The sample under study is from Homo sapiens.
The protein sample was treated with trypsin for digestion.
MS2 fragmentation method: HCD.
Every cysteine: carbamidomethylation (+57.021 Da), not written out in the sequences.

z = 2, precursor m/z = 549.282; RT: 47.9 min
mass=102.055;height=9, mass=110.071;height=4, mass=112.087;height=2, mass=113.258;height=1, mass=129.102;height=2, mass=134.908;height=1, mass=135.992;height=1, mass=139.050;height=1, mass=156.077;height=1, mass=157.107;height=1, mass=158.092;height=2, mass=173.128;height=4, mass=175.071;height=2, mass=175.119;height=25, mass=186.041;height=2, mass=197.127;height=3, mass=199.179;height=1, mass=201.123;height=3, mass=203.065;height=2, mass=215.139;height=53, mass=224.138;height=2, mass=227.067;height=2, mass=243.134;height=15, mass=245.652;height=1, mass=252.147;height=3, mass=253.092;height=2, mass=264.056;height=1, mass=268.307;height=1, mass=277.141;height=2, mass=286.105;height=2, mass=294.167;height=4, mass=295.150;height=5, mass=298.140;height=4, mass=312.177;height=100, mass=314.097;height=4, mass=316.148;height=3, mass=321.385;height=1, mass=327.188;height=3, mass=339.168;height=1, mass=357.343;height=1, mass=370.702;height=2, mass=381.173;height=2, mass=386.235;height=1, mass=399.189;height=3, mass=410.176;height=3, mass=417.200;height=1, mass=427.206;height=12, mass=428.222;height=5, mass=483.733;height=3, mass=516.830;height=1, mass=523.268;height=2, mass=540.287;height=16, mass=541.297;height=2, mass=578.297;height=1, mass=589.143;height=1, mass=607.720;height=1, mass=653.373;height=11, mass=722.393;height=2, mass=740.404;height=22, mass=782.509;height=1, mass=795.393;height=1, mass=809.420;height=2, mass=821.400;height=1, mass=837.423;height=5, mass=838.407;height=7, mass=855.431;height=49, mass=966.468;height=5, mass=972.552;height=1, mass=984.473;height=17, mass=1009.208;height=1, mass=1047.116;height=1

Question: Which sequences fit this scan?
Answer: LEN[Deamidated]SLLDHR
Assignment confidence: 0.99

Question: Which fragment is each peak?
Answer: 312.177: y2, 215.139: a2, 855.431: y7, 175.119: y1, 740.404: y6, 984.473: y8, 540.287: y4, 243.134: b2, 427.206: y3, 653.373: y5, 102.055: imm(E), 838.407: y7-NH3, 837.423: y7-H2O, 428.222: y7^2+, 295.150: y2-NH3, 966.468: y8-H2O, 173.128: internal-SL-CO, 110.071: imm(H), 294.167: y2-H2O, 298.140: internal-N[Deamidated]SL-H2O, 483.733: y8-H2O^2+, 410.176: y3-NH3, 201.123: internal-SL, 316.148: internal-N[Deamidated]SL, 327.188: y5^2+, 175.071: internal-N[Deamidated]S-CO, 112.087: imm(R-NH3), 370.702: y6^2+, 722.393: y6-H2O, 203.065: internal-N[Deamidated]S, 253.092: internal-DH, 158.092: y1-NH3, 157.107: y1-H2O

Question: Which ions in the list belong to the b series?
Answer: b2.

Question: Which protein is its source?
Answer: Carbonic anhydrase 6 (CA6, P23280), residues 247 to 255.

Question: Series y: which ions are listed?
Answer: y1, y2, y3, y4, y5, y6, y7 and y8.